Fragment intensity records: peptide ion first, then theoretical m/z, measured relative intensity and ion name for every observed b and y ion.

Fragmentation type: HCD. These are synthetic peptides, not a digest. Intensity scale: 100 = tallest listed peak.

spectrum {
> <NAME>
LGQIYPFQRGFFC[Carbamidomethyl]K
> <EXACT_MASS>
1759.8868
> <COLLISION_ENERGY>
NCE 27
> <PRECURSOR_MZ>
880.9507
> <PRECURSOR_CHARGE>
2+
m/e | Int. | Ion
----- | ----- | -----
147.113 | 6.0 | y1
171.113 | 3.0 | b2
299.171 | 52.0 | b3
307.143 | 15.0 | y2
412.255 | 21.0 | b4
454.212 | 9.0 | y3
575.319 | 15.0 | b5
593.795 | 11.0 | y9++
658.302 | 2.0 | y5
675.327 | 26.0 | y10++
731.869 | 8.0 | y11++
795.898 | 10.0 | y12++
814.403 | 7.0 | y6
824.409 | 13.0 | y13++
1089.530 | 3.0 | y8
1103.600 | 2.0 | b9
1186.583 | 100.0 | y9
1307.690 | 3.0 | b11
1349.646 | 36.0 | y10
1454.758 | 6.0 | b12
1462.730 | 6.0 | y11
}

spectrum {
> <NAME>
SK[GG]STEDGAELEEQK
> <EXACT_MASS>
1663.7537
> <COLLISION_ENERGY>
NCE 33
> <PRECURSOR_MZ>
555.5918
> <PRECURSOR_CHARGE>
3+
m/e | Int. | Ion
----- | ----- | -----
147.113 | 18.0 | y1
275.171 | 27.0 | y2
323.674 | 9.0 | y5++
330.177 | 17.0 | b2
381.667 | 4.0 | b6++
404.214 | 24.0 | y3
410.178 | 7.0 | b7++
417.209 | 12.0 | b3
445.696 | 4.0 | b8++
518.257 | 8.0 | b4
533.257 | 74.0 | y4
646.341 | 100.0 | y5
762.326 | 10.0 | b6
775.383 | 84.0 | y6
819.348 | 43.0 | b7
846.420 | 14.0 | y7
890.385 | 29.0 | b8
903.442 | 13.0 | y8
1018.469 | 11.0 | y9
1019.428 | 28.0 | b9
}

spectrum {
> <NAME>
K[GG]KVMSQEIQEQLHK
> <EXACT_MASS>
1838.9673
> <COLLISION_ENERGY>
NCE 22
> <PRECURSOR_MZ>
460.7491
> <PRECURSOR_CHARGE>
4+
m/e | Int. | Ion
----- | ----- | -----
147.113 | 23.0 | y1
201.121 | 10.0 | b4+++
284.172 | 11.0 | y2
301.178 | 6.0 | b4++
315.832 | 5.0 | b7+++
327.682 | 6.0 | y5++
344.694 | 5.0 | b5++
371.240 | 13.0 | b2
384.872 | 5.0 | y9+++
391.711 | 15.0 | y6++
397.256 | 10.0 | y3
408.723 | 15.0 | b6++
413.882 | 12.0 | y10+++
439.227 | 6.0 | b10+++
448.253 | 38.0 | y7++
457.563 | 9.0 | y11+++
470.309 | 13.0 | b3
473.245 | 59.0 | b7++
490.585 | 13.0 | y12+++
512.775 | 71.0 | y8++
525.314 | 18.0 | y4
529.787 | 24.0 | b8++
565.294 | 6.0 | b13+++
576.804 | 35.0 | y9++
593.816 | 17.0 | b9++
601.349 | 5.0 | b4
620.320 | 100.0 | y10++
654.357 | 43.0 | y5
685.840 | 37.0 | y11++
735.375 | 20.0 | y12++
782.416 | 39.0 | y6
799.422 | 22.0 | y13++
895.500 | 11.0 | y7
945.482 | 8.0 | b7
}